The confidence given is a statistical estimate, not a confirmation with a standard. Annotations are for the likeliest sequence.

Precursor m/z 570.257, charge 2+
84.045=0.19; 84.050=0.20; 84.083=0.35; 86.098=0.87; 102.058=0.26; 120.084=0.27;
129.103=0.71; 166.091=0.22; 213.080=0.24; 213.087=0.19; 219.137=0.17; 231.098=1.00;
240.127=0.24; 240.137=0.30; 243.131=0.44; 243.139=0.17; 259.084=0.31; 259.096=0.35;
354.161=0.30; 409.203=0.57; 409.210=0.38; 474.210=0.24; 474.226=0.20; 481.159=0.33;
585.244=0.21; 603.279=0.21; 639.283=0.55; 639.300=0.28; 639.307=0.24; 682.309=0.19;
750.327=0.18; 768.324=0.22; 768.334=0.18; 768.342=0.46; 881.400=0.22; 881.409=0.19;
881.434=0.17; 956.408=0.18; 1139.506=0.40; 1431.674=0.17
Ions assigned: 409.210 is y3 | 639.300 is y5 | 768.342 is y6 | 881.434 is y7 | 259.096 is b2 | 750.327 is y6-H2O | 354.161 is b3-H2O | 956.408 is b8-H2O | 231.098 is a2 | 84.045 is imm E-H2O | 86.098 is imm L/I
Proposed peptides:
#1 EELETEKDF - 99%
Modified residues: none; Formula: C49H74N10O21; Monoisotopic mass: 1138.5030 Da; Explained intensity: 35%; Bond coverage: 4 of 8; Protein: RNA helicase aquarius (AQR, O60306); Location: 884-892; Taxon: Homo sapiens; Neutral mass: 1138.499 Da

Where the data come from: The sample was obtained from Homo sapiens. Experimental condition: strain: LCL 721.220; material: B-lymphoblast cell line; genotype: HLA-B*44:02 with tapasin; extract: MHC class I immunoaffinity purified peptides, acid eluted; fraction: 2. Keep in mind that nobody digested this sample with a protease before measuring it. The experiment used TripleTOF 5600 as its mass spectrometer.